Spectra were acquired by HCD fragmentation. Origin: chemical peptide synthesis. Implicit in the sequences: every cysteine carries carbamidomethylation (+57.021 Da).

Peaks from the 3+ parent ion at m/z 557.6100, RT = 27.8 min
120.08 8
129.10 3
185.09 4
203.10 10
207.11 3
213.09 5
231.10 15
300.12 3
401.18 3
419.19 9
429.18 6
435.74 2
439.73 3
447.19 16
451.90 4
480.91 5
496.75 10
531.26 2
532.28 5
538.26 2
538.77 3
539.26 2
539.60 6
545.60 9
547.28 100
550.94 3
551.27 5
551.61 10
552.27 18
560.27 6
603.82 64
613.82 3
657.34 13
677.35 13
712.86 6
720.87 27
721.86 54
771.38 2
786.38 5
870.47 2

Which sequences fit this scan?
{"ETSFITNGSCLASRK": "confident, 99%"}

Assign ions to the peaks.
* 120.08 = immonium F
* 129.10 = y(1)-H2O
* 203.10 = a(2)
* 213.09 = b(2)-H2O
* 231.10 = b(2)
* 300.12 = b(3)-H2O
* 439.73 = y(8)++
* 447.19 = b(4)-H2O
* 451.90 = y(12)+++
* 480.91 = y(13)+++
* 496.75 = y(9)++
* 538.26 = y(10)-H2O++
* 538.77 = y(10)-NH3++
* 547.28 = y(10)++
* 551.61 = precursor-H2O+++
* 560.27 = b(5)-H2O
* 603.82 = y(11)++
* 677.35 = y(12)++
* 720.87 = y(13)++